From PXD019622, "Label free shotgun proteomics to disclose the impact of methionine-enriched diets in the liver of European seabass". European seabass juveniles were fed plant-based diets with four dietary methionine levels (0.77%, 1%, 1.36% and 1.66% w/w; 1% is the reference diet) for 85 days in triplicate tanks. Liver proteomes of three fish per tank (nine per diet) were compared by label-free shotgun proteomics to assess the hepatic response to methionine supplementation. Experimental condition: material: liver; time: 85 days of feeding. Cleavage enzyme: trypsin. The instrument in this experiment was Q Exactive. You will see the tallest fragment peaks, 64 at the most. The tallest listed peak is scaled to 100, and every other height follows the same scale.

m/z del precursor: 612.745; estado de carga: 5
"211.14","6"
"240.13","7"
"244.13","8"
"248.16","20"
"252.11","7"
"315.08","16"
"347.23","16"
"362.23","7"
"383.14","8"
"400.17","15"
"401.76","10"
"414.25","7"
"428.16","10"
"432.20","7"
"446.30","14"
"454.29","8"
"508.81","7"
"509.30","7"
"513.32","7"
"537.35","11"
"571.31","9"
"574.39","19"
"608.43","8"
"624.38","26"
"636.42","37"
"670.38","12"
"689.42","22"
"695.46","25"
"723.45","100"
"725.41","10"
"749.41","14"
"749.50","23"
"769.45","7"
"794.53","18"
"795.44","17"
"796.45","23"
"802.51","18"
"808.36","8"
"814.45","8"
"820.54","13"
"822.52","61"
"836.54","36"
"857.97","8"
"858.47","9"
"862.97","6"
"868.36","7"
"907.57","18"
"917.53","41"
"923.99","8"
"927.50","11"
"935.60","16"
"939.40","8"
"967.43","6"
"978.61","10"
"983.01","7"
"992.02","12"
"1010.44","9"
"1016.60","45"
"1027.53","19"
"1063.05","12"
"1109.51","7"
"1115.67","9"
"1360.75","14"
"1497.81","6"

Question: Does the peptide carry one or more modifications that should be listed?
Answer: None to report.

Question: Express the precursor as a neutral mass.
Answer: 3058.689 Da, which is the difference m/z − 1.00728 multiplied by 5.

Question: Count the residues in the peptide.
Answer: Its length is 28 residues.

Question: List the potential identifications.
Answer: VSAVRPLVLAAEENLHNMVVDLDKVVTK (almost certain)

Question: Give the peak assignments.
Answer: {"y2": 248.16, "y3": 347.23, "y4": 446.30, "y5": 574.39, "y6": 689.42, "y7": 802.51, "y7++": 401.76, "y8": 917.53, "y9": 1016.60, "y9++": 508.81, "y10": 1115.67, "y12": 1360.75, "y13": 1497.81, "y13++": 749.41, "y15++": 862.97, "y16++": 927.50, "y17++": 992.02, "y18++": 1027.53, "y19++": 1063.05, "b5": 513.32, "b7": 723.45, "b7++": 362.23, "b8": 822.52, "b9": 935.60, "b14++": 725.41, "y17-H2O++": 983.01, "b3-H2O": 240.13, "a7": 695.46, "a8": 794.53, "internal PL": 211.14, "internal DK": 244.13, "internal HN": 252.11, "internal SAVR": 414.25, "y9++ M+1": 509.30}